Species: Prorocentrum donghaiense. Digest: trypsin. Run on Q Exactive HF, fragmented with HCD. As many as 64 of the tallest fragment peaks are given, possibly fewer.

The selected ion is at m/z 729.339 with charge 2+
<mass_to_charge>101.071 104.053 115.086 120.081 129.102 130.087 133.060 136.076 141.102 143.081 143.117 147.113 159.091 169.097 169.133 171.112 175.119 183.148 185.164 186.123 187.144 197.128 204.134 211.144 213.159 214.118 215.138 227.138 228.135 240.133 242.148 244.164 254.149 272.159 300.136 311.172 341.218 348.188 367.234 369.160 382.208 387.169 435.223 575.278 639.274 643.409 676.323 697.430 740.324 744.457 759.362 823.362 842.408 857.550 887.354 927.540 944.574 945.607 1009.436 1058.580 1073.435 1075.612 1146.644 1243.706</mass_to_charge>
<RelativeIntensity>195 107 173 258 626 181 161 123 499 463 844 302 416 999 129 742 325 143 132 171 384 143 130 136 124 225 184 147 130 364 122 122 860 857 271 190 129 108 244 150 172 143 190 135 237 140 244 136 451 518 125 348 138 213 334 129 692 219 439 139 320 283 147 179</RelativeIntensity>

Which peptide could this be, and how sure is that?
GITLWM[Oxidation]TGM[Oxidation]SGSGK (prob. 99%)

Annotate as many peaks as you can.
254.149 b3-H2O; 272.159 b3; 143.117 a2; 171.112 b2; 129.102 y1-H2O; 740.324 y8; 1009.436 y10-CH4SO; 159.091 imm(W); 823.362 y9-CH4SO; 887.354 y9; 1073.435 y10; 147.113 y1; 676.323 y8-CH4SO; 367.234 b4-H2O; 639.274 y7; 435.223 y5; 130.087 y1-NH3; 186.123 y2-H2O; 575.278 y7-CH4SO; 204.134 y2; 244.164 a3; 348.188 y4; 104.053 imm(M)

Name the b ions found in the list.
b2 and b3.

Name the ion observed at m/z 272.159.
The peak at m/z 272.159 is b3: the first 3 residues (GIT), charge 1+.

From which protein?
Adenylyl-sulfate kinase (PCOR1329_LOCUS29596, A0ABN9SHM9, Prorocentrum cordatum), residues 54 to 67.

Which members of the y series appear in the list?
y1, y2, y4, y5, y7, y8, y9 and y10.